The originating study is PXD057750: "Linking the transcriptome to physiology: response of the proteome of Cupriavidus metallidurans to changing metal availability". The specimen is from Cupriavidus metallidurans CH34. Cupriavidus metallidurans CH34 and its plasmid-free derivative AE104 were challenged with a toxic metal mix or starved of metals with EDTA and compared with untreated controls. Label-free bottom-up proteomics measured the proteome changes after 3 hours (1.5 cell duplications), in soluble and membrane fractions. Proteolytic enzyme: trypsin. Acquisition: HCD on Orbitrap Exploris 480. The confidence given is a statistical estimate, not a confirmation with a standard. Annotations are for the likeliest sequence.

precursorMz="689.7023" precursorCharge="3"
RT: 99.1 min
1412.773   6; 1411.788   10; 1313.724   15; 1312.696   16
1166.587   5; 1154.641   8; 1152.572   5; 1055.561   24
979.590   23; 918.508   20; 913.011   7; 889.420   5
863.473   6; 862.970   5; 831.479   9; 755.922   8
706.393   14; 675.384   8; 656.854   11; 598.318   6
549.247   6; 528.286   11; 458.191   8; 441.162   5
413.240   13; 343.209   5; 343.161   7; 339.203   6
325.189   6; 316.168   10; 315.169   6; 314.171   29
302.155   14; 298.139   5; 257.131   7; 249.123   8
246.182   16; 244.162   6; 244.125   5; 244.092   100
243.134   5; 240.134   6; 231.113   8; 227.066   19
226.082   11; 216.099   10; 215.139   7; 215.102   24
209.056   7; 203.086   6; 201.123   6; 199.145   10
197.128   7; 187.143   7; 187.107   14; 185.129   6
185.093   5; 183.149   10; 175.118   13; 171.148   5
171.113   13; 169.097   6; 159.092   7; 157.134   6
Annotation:
171.113 → int(GI)
171.148 → int(VV-CO)
187.107 → int(VD-CO)
199.145 → int(VV)
201.123 → int(TV)
215.102 → int(VD)
216.099 → a2
226.082 → b2-H2O
227.066 → b2-NH3
244.092 → b2
246.182 → y2
302.155 → int(MGI)
314.171 → int(VDV)
315.169 → a3
343.161 → b3
413.240 → int(VDVV)
441.162 → b4-NH3
458.191 → b4
528.286 → y10(2+)
656.854 → y13(2+)
675.384 → y6
706.393 → y14(2+)
755.922 → y15(2+)
831.479 → y8
862.970 → y17(2+)
863.473 → y17(2+) isotope
918.508 → y9
1055.561 → y10
1154.641 → y11
1312.696 → y13
1411.788 → y14
Shortlist:
* DQVDVVVGTVHSGVQMGIVK | confident, 99%
Chemical formula: C89H151N25O29S
Monoisotopic mass: 2066.0830 Da
Precursor error: +1.0 ppm
Bond coverage: 12 of 19
Protein match: Extracellular ligand-binding receptor (Rmet_1226, Q1LP14)
Residues: 102-121
Taxon: Cupriavidus metallidurans
Neutral mass: 2066.085 Da
Order taken from the database: D1-Q2, G8-T9, G13-V14, Q15-I18, V19-K20